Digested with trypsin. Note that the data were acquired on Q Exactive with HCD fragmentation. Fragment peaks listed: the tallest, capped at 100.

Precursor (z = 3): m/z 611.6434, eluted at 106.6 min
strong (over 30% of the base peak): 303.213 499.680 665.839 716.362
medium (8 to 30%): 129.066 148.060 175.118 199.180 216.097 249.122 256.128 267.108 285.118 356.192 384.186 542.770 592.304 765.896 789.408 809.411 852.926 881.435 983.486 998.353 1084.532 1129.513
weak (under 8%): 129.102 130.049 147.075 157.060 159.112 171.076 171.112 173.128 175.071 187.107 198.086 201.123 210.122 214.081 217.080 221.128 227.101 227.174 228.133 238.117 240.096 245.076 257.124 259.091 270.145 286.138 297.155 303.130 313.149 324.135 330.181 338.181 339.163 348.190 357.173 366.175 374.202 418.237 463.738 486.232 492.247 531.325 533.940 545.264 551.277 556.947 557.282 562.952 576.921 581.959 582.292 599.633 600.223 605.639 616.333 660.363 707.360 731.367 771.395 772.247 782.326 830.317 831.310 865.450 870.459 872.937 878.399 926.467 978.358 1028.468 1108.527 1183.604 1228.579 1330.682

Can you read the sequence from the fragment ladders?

Neutral mass 1831.908 Da (precursor m/z 611.6434, 3+).

y series | from C-terminus | start H2O + H+ (19.018):
y1 175.118: +156.100 = R
y2 303.213: +128.095 = K
y3 418.237: +115.024 = D
y4 531.325: +113.088 = L/I
y5 660.363: +129.038 = E
y6 789.408: +129.045 = E
y7 926.467: +137.059 = H
y8 983.486: +57.019 = G
y9 1084.532: +101.046 = T
y10 1183.604: +99.072 = V
Interval from the last y ion to the full peptide (MH+): 649.31 = an unassigned stretch

Beginning at a proton (1.007), read the b ions from the N-terminus:
b? 129.066: +128.059 = tentatively Q, or A + G, order unknown
b? 216.097: +87.031 = S
b? 303.130: +87.033 = S

From b 303.130, y 1183.604 and the neutral mass: 347.19 = an unassigned stretch

Sequence with mass gaps: (128.059 Da)SS(347.19 Da)VTGHEELDKR. L stands for leucine or isoleucine, which have the same mass.

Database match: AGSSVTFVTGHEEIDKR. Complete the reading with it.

AG weighs 128.059, for the gap of 128.059.
VTF weighs 347.185, for the gap of 347.19.
Its calculated mass is 1831.906 Da, and the precursor gives 1831.908.

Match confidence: confident
Labelled peaks: 175.118 -> y1 | 303.213 -> y2 | 418.237 -> y3 | 531.325 -> y4 | 660.363 -> y5 | 789.408 -> y6 | 926.467 -> y7 | 463.738 -> y7 2+ | 983.486 -> y8 | 492.247 -> y8 2+ | 1084.532 -> y9 | 542.770 -> y9 2+ | 1183.604 -> y10 | 592.304 -> y10 2+ | 665.839 -> y11 2+ | 716.362 -> y12 2+ | 765.896 -> y13 2+ | 809.411 -> y14 2+ | 852.926 -> y15 2+ | 881.435 -> y16 2+ | 129.066 -> b2 | 216.097 -> b3 | 303.130 -> b4 | 771.395 -> y6-H2O | 707.360 -> y12-H2O 2+ | 198.086 -> b3-H2O | 285.118 -> b4-H2O | 384.186 -> b5-H2O | 731.367 -> b8-H2O | 605.639 -> parent-H2O 3+ | 147.075 -> int SS-CO | 157.060 -> int SS-H2O | 159.112 -> int SV-CO | 173.128 -> int VT-CO | 175.071 -> int SS | 187.107 -> int SV | 201.123 -> int VT | 221.128 -> int TF-CO | 249.122 -> int TF | 259.091 -> int EE | 267.108 -> int HE | 330.181 -> int VTF-H2O | 348.190 -> int VTF